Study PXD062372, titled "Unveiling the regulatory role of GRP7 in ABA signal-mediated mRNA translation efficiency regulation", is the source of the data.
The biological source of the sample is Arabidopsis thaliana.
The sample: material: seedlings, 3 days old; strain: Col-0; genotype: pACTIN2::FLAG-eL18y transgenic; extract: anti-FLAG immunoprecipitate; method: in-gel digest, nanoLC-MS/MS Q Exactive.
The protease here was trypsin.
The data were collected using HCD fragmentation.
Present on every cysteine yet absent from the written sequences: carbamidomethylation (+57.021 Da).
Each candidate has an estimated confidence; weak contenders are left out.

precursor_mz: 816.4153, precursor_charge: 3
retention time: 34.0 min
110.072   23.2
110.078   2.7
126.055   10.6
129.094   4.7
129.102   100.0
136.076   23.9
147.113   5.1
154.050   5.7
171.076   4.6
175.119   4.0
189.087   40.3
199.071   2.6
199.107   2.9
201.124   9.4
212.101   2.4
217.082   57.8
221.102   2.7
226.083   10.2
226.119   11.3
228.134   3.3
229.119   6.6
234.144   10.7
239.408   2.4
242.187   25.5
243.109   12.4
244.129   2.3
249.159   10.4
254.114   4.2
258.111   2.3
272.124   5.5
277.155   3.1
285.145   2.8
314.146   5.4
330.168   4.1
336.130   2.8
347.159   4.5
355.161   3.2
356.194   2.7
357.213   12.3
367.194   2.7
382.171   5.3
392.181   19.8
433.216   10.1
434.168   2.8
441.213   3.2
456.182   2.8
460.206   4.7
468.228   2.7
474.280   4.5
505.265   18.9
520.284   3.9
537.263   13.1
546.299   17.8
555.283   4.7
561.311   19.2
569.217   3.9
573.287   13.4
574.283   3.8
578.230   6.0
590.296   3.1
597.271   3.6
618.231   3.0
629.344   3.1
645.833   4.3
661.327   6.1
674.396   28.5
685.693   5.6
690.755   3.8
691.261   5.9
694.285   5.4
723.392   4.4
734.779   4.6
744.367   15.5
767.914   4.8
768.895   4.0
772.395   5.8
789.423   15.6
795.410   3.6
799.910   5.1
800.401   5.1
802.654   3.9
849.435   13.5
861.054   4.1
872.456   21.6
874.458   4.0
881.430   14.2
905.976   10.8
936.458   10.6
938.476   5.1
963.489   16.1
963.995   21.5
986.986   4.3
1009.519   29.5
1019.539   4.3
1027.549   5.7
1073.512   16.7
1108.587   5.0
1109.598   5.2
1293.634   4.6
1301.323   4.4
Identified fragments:
* 147.11 = y(1)
* 474.28 = y(4)
* 561.31 = y(5)
* 674.40 = y(6)
* 789.42 = y(7)
* 936.46 = y(8)
* 1073.51 = y(9)
* 537.26 = y(9)^2
* 799.91 = y(14)^2
* 217.08 = b(2)
* 330.17 = b(3)
* 573.29 = b(5)
* 849.44 = b(7)
* 129.10 = y(1)-H2O
* 772.40 = y(7)-NH3
* 872.46 = y(8)-CH4SO
* 1009.52 = y(9)-CH4SO
* 505.27 = y(9)-CH4SO^2
* 1108.59 = y(10)-CH4SO
* 767.91 = y(14)-CH4SO^2
* 986.99 = y(17)-NH3^2
* 199.07 = b(2)-H2O
* 555.28 = b(5)-H2O
* 189.09 = a(2)
* 314.15 = int(NQA)
* 356.19 = int(INQ)
* 357.21 = int(LKD)
* 392.18 = int(DLY)
* 110.07 = H immonium
* 136.08 = Y immonium
* 1109.60 = y(10)-CH4SO+i
First choice: SELKDLYINQAVHM(ox)DISGNRK, 0.99
Mods: oxidation on M14
Chemical formula: C104H171N31O35S
Theoretical neutral mass: 2446.2275 Da
Error: -1.4 ppm
Matched intensity: 56%
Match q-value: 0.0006
Order not shown by the fragments: S1-E2, K4-D5, L6-Y7, I8-V12, G18-R20